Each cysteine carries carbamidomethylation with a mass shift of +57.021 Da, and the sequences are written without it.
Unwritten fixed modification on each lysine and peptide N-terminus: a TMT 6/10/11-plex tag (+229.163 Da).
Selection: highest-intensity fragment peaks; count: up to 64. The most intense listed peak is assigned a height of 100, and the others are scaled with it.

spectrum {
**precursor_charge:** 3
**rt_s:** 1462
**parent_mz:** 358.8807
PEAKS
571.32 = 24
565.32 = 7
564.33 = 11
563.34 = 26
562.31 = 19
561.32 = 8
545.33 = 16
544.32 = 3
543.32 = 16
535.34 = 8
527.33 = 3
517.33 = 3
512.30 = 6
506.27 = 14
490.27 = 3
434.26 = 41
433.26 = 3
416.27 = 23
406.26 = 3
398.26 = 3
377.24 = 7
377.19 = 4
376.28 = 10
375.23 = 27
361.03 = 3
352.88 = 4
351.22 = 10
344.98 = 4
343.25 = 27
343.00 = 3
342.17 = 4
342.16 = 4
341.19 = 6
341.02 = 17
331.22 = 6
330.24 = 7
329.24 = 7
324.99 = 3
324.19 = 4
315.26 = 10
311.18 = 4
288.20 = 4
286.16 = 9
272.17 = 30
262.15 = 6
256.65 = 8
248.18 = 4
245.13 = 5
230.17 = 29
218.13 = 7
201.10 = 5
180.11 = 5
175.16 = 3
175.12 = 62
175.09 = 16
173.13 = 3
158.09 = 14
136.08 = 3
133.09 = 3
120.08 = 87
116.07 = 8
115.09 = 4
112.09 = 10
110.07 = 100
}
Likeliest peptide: VSFHSLR, 99%
Chemical formula: C46[13C]4H80N13[15N]O12
Error: +1.7 ppm
Cleavages seen: 6 of 6
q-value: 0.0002
Protein: FAT atypical cadherin 1 (Fat1, A0A8I6AQL3)
Residues: 639-645
Protein's organism: Rattus norvegicus
Observed mass: 1073.620 Da
Peak identities:
  110.07 Imm-H
  120.08 Imm-F
  175.12 y1
  230.17 tag ion
  375.23 y3
  563.34 b3
  416.27 b2
  545.33 b3-H2O
  158.09 y1-NH3
  112.09 Imm-R-NH3
  256.65 y4++
  535.34 a3
  329.24 b1
  512.30 y4
  288.20 y2
  352.88 precursor-H2O+++
  398.26 b2-H2O

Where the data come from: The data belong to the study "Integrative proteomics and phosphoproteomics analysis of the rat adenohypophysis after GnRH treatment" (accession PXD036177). The sample is from Rattus norvegicus. Recorded for this sample: material: adenohypophysis; multiplexed conditions: negative control and GnRH (gonadorelin) treated. For digestion, trypsin was used. Peptides were fragmented with HCD and the spectra were recorded on Q Exactive HF.